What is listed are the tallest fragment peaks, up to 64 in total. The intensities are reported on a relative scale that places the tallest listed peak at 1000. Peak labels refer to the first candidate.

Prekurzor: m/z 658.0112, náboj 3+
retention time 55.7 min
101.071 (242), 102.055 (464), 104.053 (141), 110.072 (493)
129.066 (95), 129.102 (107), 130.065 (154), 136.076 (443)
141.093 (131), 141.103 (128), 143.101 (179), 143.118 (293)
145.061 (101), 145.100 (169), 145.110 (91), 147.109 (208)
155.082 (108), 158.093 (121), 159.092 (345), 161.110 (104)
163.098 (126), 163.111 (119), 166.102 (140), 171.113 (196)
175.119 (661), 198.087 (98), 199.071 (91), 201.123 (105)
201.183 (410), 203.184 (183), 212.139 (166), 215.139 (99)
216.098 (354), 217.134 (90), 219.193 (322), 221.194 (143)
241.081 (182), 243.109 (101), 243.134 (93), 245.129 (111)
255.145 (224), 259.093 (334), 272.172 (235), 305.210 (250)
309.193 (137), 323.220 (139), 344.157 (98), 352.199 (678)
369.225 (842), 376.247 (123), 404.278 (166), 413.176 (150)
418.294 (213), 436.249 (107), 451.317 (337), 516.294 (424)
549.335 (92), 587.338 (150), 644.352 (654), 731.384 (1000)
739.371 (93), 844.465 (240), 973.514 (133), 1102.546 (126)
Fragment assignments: y7 = 731.384; y3 = 369.225; y3-NH3 = 352.199; y1 = 175.119; y6 = 644.352; imm E = 102.055; y4 = 516.294; b2 = 216.098; int EE = 259.093; int GL-CO = 143.118; imm Q = 101.071; y8 = 844.465; y2 = 272.172; y2-NH3 = 255.145; int GL = 171.113; int EE-H2O = 241.081; b4-H2O = 413.176; y9 = 973.514; y10 = 1102.546; y1-NH3 = 158.093; int FP = 245.129; int LS = 201.123; int NQ = 243.109; int SG = 145.061; int IE-CO = 215.139; b3 = 344.157; b2-H2O = 198.087; int GA = 129.066; b8-H2O = 739.371; int IE = 243.134; b2-NH3 = 199.071; int FP-CO = 217.134
Best hit: TNQSVGLGIEELSGAFPPR [firm]
Modifications: none
Chemical formula: C86H138N24O29
Monoisotopic mass: 1971.0062 Da
Error: +2.8 ppm
Explained intensity: 59%
Backbone bonds with an ion: 11 of 18
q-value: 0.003
Neutral mass: 1971.012 Da
Order not shown by the fragments: T1-N2, S4-I9, G14-A15

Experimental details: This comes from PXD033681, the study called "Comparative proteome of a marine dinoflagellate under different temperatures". Source organism: Prorocentrum donghaiense. Sample conditions: material: cells; medium: K medium in filtered seawater (30 psu); itraq mix: 19, 22, 25 and 28 °C, two biological replicates each. Proteins were cut into peptides with trypsin. Instrument: Q Exactive, HCD.